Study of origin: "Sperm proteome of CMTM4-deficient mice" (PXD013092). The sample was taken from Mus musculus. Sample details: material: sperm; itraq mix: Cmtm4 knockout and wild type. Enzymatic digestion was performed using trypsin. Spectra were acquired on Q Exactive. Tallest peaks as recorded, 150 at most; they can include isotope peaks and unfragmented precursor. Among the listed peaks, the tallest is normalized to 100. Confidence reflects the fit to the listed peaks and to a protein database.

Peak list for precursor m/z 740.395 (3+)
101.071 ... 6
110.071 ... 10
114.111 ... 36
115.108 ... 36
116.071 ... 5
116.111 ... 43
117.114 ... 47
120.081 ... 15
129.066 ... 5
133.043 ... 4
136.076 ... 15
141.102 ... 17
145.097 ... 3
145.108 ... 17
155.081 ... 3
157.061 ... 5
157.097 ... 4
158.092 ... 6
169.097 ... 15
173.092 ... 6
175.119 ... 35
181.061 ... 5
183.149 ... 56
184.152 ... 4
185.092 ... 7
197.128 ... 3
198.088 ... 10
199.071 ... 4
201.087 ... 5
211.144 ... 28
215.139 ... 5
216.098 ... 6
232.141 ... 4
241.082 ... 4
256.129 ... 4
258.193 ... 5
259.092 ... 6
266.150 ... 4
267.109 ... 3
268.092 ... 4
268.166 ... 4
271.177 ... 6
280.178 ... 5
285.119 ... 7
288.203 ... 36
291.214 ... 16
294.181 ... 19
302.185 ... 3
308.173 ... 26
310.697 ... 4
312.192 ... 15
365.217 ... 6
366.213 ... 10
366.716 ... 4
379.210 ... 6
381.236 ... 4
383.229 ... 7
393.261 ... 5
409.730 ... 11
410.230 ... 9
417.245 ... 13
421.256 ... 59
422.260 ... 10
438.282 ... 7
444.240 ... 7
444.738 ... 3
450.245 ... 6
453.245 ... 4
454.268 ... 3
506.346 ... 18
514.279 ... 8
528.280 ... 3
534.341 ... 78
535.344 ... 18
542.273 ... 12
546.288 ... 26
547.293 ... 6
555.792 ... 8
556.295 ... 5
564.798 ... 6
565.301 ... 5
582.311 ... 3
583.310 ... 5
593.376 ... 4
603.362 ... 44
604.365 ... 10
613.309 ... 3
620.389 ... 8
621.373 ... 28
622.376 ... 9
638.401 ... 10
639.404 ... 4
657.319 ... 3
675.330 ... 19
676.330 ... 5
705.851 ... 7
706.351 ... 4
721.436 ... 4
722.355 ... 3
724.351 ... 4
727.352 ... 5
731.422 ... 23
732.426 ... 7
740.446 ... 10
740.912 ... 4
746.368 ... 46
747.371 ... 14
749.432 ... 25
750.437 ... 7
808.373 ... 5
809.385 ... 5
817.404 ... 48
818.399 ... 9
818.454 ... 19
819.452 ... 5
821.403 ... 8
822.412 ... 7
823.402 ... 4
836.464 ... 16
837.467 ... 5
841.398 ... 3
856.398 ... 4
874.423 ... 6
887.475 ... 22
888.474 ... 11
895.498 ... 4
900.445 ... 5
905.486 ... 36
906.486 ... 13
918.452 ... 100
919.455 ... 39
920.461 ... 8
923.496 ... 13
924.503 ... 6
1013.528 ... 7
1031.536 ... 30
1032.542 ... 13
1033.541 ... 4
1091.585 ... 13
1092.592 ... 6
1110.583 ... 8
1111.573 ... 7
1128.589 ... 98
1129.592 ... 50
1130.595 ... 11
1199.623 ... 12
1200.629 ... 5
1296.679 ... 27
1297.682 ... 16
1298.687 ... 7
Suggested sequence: [iTRAQ4plex]-YLLSQSSPAPLTAAEEELR
Confidence in the match: very high, 99%
Runners-up: none close
PTMs: an iTRAQ 4-plex tag on the N-terminus | Molecular formula: C95[13C]3H159N24[15N]O33 | Intensity explained: 82% | Bonds covered: 18 of 18 | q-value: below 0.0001 | Protein: Twinfilin-1 (Twf1, Q91YR1) | Location: 137-155 | Species: Mus musculus
Peak labels: imm. Q (101.071), reporter (114.111), reporter (115.108), reporter (116.111), reporter (117.114), imm. Y (136.076), int PA-CO (141.102), int TA-CO (145.097), cleaved tag (145.108), int TA-H2O (155.081), int SP-CO (157.097), y1-NH3+ (158.092), int PA (169.097), int TA (173.092), y1+ (175.119), int PL-CO (183.149), int PL-CO 13C (184.152), int SP (185.092), int LT-H2O (197.128), int SQ-H2O (198.088), int AE (201.087), int PL (211.144), int LT (215.139), int SQ (216.098), int EE-H2O (241.082), int SPA (256.129), int EE (259.092), int PAP (266.150), y2-NH3+ (271.177), a1+ (280.178), y2+ (288.203), int PLT-H2O (294.181), b1+ (308.173), int PLT (312.192), int APLT (383.229), a2+ (393.261), y3+ (417.245), b2+ (421.256), b2+ 13C (422.260), int PLTAA (454.268), a3+ (506.346), y4-H2O+ (528.280), b3+ (534.341), b3+ 13C (535.344), y4+ (546.288), y4+ 13C (547.293), y10-H2O++ (555.792), y10-H2O++ 13C (556.295), y10++ (564.798), y10++ 13C (565.301), int PLTAAE (583.310), a4+ (593.376), b4-H2O+ (603.362), b4-H2O+ 13C (604.365), b4+ (621.373), b4+ 13C (622.376), y5-H2O+ (657.319), y5+ (675.330), y5+ 13C (676.330), a5+ (721.436), b5-H2O+ (731.422), b5-H2O+ 13C (732.426), y6+ (746.368), y6+ 13C (747.371), b5+ (749.432), b5+ 13C (750.437), y7+ (817.404), b6-H2O+ (818.454), b6-H2O+ 13C (819.452), b6+ (836.464), b6+ 13C (837.467), a7+ (895.498), y8-H2O+ (900.445), b7-H2O+ (905.486), b7-H2O+ 13C (906.486), y8+ (918.452), y8+ 13C (919.455), y8+ 13C2 (920.461), b7+ (923.496), b7+ 13C (924.503), y9-H2O+ (1013.528), y9+ (1031.536), y9+ 13C (1032.542), y9+ 13C2 (1033.541), b9+ (1091.585), b9+ 13C (1092.592), y10-H2O+ (1110.583), y10+ (1128.589), y10+ 13C (1129.592), y10+ 13C2 (1130.595), y11+ (1199.623), y11+ 13C (1200.629), y12+ (1296.679), y12+ 13C (1297.682), y12+ 13C2 (1298.687)